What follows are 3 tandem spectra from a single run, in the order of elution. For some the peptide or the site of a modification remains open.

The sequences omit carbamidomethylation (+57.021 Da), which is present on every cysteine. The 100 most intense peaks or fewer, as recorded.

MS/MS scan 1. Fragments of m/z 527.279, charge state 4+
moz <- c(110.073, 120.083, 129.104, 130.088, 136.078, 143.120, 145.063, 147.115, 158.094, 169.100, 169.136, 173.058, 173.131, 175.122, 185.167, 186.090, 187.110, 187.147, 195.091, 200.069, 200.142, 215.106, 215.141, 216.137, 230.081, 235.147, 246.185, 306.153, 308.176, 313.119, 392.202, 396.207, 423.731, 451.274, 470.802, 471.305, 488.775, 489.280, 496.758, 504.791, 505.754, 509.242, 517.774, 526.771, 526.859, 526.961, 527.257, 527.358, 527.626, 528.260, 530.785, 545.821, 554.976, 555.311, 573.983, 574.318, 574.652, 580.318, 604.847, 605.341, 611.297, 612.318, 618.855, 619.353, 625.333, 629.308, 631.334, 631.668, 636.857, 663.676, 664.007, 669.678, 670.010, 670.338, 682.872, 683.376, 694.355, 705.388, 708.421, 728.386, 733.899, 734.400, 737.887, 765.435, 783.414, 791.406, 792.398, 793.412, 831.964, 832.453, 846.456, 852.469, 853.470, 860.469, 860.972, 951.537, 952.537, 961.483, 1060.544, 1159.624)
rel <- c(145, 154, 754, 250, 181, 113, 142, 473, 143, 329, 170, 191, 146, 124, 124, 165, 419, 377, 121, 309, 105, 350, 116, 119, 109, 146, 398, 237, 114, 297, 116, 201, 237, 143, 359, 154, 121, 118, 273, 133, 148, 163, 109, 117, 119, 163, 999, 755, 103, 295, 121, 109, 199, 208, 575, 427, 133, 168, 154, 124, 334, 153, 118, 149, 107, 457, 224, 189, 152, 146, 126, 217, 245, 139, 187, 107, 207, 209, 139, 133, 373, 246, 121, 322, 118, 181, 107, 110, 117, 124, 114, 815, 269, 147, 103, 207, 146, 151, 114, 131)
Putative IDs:
1. VDGDGPVGHIVVDSNGRGEVK [0.99]
Modifications: none | Backbone bonds with an ion: 13 of 20 | Observed mass: 2105.087 Da
Annotated peaks:
  110.073 H immonium
  129.104 y1-H2O+
  130.088 y1-NH3+
  147.115 y1+
  187.110 a2+
  215.106 b2+
  230.081 int. GDG
  246.185 y2+
  308.176 int. GHI
  423.731 y8++
  530.785 y10++
  554.976 y16+++
  555.311 y16+++ 13C
  573.983 y17+++
  574.318 y17+++ 13C
  574.652 y17+++ 13C2
  580.318 y11++
  631.334 y19+++
  631.668 y19+++ 13C
  636.857 y12++
  669.678 y20+++
  670.010 y20+++ 13C
  705.388 y13++
  733.899 y14++
  734.400 y14++ 13C
  831.964 y16++
  846.456 y8+
  860.469 y17++
  860.972 y17++ 13C
  961.483 y9+
  1060.544 y10+
  1159.624 y11+
Likely also present: RADGQTVSGGSILYR, 3+, precursor 527.28. Ions: y1+ 175.122, y3+ 451.274, b5+ 528.260, b6+ 629.308, y7+ 765.435, y8+ 852.469, y9+ 951.537

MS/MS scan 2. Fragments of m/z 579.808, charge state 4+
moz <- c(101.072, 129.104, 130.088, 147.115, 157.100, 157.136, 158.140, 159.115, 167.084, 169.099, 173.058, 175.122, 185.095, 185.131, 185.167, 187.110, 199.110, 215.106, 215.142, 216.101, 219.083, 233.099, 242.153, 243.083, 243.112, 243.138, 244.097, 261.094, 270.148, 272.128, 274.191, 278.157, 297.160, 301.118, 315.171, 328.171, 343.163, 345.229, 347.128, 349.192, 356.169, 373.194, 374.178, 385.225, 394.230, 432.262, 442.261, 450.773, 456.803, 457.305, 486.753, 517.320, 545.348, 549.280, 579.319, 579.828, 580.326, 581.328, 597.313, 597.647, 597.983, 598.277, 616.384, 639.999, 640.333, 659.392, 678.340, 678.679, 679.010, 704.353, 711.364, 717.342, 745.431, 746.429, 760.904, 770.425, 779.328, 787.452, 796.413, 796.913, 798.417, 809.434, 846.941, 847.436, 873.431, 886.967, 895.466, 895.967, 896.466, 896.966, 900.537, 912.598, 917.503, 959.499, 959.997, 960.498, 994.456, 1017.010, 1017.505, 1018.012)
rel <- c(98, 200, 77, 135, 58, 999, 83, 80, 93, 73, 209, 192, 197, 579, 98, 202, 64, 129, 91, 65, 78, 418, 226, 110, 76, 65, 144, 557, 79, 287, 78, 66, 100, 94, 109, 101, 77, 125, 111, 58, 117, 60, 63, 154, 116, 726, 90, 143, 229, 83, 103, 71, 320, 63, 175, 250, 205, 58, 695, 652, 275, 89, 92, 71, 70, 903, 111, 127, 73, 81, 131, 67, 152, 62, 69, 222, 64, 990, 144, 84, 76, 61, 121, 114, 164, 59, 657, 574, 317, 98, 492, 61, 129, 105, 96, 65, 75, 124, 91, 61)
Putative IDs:
1. ALVDGAPTAIKEGVSKDDAEAMK [0.50]
2. ALVDGAPTALKEGVSKDDAEAMK [0.50]
The I/L forms fit the peaks equally well.
Observed mass: 2315.203 Da
Annotated peaks for the leading candidate:
  129.104 y1-H2O+
  130.088 y1-NH3+
  147.115 y1+
  157.136 a2+
  158.140 a2+ 13C
  185.131 b2+
  244.097 int. DGA
  270.148 int. APT
  272.128 int. VDG
  278.157 y2+
  297.160 int. KEG-H2O
  315.171 int. KEG
  349.192 y3+
  549.280 y5+
  597.313 y17+++
  597.647 y17+++ 13C
  597.983 y17+++ 13C2
  639.999 y19+++
  640.333 y19+++ 13C
  678.340 y20+++
  678.679 y20+++ 13C
  679.010 y20+++ 13C2
  704.353 y13++
  711.364 y21+++
  760.904 y14++
  779.328 y7+
  796.413 y15++
  796.913 y15++ 13C
  846.941 y16++
  847.436 y16++ 13C
  886.967 y17-NH3++
  895.466 y17++
  895.967 y17++ 13C
  896.466 y17++ 13C2
  896.966 y17++ 13C3
  959.499 y19++
  959.997 y19++ 13C
  960.498 y19++ 13C2
  994.456 y9+
  1017.010 y20++
  1017.505 y20++ 13C
  1018.012 y20++ 13C2

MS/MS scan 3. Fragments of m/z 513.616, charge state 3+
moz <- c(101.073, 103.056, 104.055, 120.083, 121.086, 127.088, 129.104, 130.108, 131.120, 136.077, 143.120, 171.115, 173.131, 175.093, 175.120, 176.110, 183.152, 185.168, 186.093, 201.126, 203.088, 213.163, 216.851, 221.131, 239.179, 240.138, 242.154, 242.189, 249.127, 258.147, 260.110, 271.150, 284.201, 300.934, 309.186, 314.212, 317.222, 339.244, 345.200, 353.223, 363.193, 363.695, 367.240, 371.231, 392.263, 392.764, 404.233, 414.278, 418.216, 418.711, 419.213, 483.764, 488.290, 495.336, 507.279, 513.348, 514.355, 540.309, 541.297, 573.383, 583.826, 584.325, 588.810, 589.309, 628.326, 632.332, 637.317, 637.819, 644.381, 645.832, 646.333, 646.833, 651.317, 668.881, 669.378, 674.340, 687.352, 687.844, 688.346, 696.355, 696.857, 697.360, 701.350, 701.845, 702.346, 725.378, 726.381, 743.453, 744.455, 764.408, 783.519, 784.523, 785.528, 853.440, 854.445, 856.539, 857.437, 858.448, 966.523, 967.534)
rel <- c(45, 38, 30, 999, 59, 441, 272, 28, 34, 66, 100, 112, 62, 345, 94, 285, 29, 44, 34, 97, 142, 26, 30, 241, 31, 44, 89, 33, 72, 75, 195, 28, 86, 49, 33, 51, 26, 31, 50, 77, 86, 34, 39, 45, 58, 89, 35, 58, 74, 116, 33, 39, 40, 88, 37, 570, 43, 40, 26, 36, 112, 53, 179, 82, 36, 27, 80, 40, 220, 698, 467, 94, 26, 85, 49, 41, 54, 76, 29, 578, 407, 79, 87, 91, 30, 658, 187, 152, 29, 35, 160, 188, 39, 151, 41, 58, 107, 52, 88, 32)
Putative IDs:
1. AMGLSLLQPSHASAR [0.99]
Modifications: none | Backbone bonds with an ion: 11 of 14 | Observed mass: 1537.826 Da
Annotated peaks:
  101.073 Q immonium
  104.055 M immonium
  175.093 a2+
  175.120 y1+
  203.088 b2+
  240.138 int. GLS-H2O
  258.147 int. GLS
  260.110 b3+
  271.150 y5++
  314.212 int. LSL
  363.193 y7++
  363.695 y7++ 13C
  371.231 int. GLSL
  404.233 y4+
  418.216 y8-H2O++
  418.711 y8-NH3++
  419.213 y8-NH3++ 13C
  483.764 y9++
  540.309 y10++
  541.297 y5+
  583.826 y11++
  584.325 y11++ 13C
  628.326 y6+
  668.881 y13++
  669.378 y13++ 13C
  725.378 y7+
  726.381 y7+ 13C
  853.440 y8+
  854.445 y8+ 13C
  966.523 y9+
  967.534 y9+ 13C
Likely also present: VAIVGVGNLGK, 2+, precursor 513.83. Ions: b2+ 171.115, b3+ 284.201, y3+ 317.222, y5+ 488.290, y7+ 644.381, y8+ 743.453, y9+ 856.539

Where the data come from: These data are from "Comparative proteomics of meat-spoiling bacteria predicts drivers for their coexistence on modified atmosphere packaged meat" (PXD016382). Proteins were cut into peptides with trypsin. Acquisition: HCD on Q Exactive HF-X.